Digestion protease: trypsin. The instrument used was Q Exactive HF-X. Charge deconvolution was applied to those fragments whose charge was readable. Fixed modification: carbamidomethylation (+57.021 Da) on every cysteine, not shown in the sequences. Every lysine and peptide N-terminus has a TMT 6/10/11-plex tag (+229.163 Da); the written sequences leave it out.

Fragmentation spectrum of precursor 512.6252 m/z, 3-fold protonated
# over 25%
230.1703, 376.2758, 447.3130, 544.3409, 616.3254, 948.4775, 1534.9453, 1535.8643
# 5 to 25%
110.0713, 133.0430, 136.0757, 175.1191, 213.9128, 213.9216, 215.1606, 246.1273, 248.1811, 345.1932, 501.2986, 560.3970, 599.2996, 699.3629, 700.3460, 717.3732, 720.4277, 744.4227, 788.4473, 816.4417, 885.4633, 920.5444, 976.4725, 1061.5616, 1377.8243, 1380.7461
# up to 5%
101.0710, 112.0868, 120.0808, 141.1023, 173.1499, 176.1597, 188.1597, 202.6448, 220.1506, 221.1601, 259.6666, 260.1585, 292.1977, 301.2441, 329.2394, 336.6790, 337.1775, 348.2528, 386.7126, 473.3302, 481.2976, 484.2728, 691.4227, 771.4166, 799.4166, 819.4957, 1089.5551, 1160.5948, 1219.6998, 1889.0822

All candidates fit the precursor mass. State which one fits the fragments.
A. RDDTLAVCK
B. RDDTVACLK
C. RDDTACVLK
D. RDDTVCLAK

D. Ion matches (b and y): 7 for A, 9 for B, 7 for C and 13 for D.

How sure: 99%
Assigned peaks:
* 112.0868 = immonium R-NH3
* 133.0430 = immonium C(cam)
* 230.1703 = tag ion
* 376.2758 = y1
* 447.3130 = y2
* 484.2728 = b2-NH3
* 501.2986 = b2
* 560.3970 = y3
* 599.2996 = b3-NH3
* 616.3254 = b3
* 699.3629 = b4-H2O
* 700.3460 = b4-NH3
* 717.3732 = b4
* 720.4277 = y4
* 788.4473 = a5
* 799.4166 = b5-NH3
* 816.4417 = b5
* 819.4957 = y5
* 920.5444 = y6
* 948.4775 = a6
* 976.4725 = b6
* 1061.5616 = a7
* 1089.5551 = b7
* 1160.5948 = b8
* 1535.8643 = p